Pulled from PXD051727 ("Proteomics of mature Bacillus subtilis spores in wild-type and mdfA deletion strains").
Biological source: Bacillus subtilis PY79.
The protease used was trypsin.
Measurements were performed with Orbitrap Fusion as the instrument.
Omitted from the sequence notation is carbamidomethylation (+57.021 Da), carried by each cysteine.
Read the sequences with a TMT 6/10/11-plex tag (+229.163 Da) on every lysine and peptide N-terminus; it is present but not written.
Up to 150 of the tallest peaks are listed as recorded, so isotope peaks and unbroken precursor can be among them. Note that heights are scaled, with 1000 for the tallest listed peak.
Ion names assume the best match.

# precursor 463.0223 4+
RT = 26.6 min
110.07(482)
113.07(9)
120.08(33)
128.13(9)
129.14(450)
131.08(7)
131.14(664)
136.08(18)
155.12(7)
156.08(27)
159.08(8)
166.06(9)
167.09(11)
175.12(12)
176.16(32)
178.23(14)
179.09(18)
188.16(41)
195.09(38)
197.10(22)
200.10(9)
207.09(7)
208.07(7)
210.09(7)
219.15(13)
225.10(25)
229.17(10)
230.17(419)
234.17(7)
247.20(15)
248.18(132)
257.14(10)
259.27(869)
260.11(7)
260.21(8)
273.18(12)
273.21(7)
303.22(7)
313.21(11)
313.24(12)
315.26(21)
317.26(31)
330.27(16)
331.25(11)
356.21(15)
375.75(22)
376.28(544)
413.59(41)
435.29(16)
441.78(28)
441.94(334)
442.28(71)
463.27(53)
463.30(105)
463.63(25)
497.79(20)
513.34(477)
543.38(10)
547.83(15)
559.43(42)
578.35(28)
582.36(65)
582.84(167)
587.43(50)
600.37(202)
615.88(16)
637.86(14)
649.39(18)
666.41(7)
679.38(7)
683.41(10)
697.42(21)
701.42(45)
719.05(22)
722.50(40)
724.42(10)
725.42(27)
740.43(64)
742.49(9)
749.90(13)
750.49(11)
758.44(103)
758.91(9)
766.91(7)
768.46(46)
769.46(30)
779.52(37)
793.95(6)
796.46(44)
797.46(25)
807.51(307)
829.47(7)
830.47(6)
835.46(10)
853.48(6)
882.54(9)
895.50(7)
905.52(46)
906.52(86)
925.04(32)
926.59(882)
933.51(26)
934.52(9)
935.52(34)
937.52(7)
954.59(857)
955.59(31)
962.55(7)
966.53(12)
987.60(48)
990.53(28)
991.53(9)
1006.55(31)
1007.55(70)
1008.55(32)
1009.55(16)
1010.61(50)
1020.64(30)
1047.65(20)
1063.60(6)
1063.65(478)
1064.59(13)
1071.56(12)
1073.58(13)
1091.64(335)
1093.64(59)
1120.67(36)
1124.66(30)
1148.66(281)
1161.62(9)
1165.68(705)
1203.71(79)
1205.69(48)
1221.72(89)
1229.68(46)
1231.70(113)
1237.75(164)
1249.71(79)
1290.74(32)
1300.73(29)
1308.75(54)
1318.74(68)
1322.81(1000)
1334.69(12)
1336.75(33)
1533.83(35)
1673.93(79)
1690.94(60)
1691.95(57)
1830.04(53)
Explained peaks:
376.28  y1 +K
513.34  y2 +H
600.37  y3 +S
701.42  y4 +T
758.44  y5 +G
895.50  y6 +H
587.43  b1 +K
750.49  b2 +Y
375.75  b2^2
807.51  b3 +G
954.59  b4 +F
1091.64  b5 +H
1148.66  b6 +G
1249.71  b7 +T
1336.75  b8 +S
582.36  y3-18
683.41  y4-18
740.43  y5-18
1231.70  b7-18
1318.74  b8-18
559.43  a1
722.50  a2
779.52  a3
926.59  a4
1063.65  a5
1120.67  a6
1221.72  a7
1308.75  a8
925.04  precursor^2
110.07  immonium H
120.08  immonium F
136.08  immonium Y
230.17  tag ion
128.13  reporter ion
129.14  reporter ion
131.14  reporter ion
955.59  b4 M+1
Candidate peptides: {"KYGFHGTSHK": "firm, 99%"}
Molecular formula: C77[13C]12H136N19[15N]3O20 | Share of listed intensity explained: 56% | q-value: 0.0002 | Measured neutral mass: 1848.060 Da